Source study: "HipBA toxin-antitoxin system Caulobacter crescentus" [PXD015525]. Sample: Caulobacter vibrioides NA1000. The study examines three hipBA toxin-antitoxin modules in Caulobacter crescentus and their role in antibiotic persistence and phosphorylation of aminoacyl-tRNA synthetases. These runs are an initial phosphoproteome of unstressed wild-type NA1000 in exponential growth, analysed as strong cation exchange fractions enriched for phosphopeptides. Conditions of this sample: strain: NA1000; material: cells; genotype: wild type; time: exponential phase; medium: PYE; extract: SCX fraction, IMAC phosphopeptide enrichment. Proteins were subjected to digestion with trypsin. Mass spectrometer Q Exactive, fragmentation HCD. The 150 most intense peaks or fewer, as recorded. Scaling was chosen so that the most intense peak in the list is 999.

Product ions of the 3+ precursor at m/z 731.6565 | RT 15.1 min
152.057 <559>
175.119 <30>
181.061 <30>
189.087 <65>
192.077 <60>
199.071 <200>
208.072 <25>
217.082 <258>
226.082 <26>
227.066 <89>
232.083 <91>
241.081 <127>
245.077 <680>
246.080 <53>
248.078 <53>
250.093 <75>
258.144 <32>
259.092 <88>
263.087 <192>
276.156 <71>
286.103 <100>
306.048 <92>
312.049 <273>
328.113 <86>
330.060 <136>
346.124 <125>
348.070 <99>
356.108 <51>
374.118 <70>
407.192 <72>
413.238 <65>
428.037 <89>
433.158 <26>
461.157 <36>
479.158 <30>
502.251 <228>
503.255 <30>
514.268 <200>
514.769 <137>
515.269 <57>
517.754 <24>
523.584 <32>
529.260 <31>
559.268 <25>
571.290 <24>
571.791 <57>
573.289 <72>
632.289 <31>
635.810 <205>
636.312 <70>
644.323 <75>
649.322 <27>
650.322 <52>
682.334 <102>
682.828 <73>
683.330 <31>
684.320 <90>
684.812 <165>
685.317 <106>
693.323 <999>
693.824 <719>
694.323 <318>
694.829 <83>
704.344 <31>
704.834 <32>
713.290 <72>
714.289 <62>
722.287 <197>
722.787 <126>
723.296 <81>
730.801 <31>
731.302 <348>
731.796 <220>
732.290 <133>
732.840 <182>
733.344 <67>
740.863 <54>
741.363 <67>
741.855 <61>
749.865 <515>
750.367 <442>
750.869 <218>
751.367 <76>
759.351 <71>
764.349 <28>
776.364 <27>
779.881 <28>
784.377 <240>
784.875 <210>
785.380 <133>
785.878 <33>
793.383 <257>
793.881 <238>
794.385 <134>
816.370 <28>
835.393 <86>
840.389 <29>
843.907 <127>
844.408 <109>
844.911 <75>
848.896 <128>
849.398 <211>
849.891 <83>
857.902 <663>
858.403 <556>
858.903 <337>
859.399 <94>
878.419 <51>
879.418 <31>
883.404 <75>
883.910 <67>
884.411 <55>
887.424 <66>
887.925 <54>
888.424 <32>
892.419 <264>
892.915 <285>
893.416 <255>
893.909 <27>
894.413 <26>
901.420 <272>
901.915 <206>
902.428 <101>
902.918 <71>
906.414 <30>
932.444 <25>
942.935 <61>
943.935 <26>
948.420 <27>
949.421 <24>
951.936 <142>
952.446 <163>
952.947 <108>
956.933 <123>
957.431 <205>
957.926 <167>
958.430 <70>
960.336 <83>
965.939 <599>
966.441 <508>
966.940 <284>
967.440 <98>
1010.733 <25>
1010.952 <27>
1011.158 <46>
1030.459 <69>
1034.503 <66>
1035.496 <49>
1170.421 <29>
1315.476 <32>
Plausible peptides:
* QRAARLESDNEDLSESEED, probability 0.99
PTMs: none | Molecular formula: C85H137N27O41 | Theoretical neutral mass: 2191.9465 Da | Precursor error: +0.5 ppm | Backbone bonds with an ion: 11 of 18 | Species: Caulobacter vibrioides | Neutral mass: 2191.948 Da | Order taken from the database: Q1-E7, S8-D9
Interpreted peaks:
189.087,ES-CO internal
199.071,ES-H2O internal
217.082,ES internal
241.081,EE-H2O internal
245.077,y2-H2O
246.080,y2-H2O+i
259.092,EE internal
263.087,y2
328.113,ESE-H2O internal
346.124,ESE internal
374.118,y3-H2O
413.238,b7²⁺
433.158,SESE internal
479.158,y4
514.268,b9²⁺
514.769,b9²⁺+i
515.269,b9²⁺+2i
571.290,b10²⁺
635.810,b11²⁺
636.312,b11²⁺+i
684.320,b12-H2O²⁺
684.812,b12-NH3²⁺
685.317,b12-NH3²⁺+i
693.323,b12²⁺
693.824,b12²⁺+i
694.323,b12²⁺+2i
694.829,b12²⁺+3i
740.863,b13-H2O²⁺
741.363,b13-H2O²⁺+i
749.865,b13²⁺
750.367,b13²⁺+i
750.869,b13²⁺+2i
751.367,b13²⁺+3i
784.377,b14-H2O²⁺
784.875,b14-H2O²⁺+i
785.380,b14-H2O²⁺+2i
785.878,b14-H2O²⁺+3i
793.383,b14²⁺
793.881,b14²⁺+i
794.385,b14²⁺+2i
848.896,b15-H2O²⁺
849.398,b15-H2O²⁺+i
857.902,b15²⁺
858.403,b15²⁺+i
858.903,b15²⁺+2i
859.399,b15²⁺+3i
892.419,b16-H2O²⁺
892.915,b16-H2O²⁺+i
893.416,b16-H2O²⁺+2i
901.420,b16²⁺
901.915,b16²⁺+i
956.933,b17-H2O²⁺
957.431,b17-NH3²⁺
957.926,b17-NH3²⁺+i
958.430,b17-NH3²⁺+2i
965.939,b17²⁺
966.441,b17²⁺+i
966.940,b17²⁺+2i
967.440,b17²⁺+3i
1030.459,b18²⁺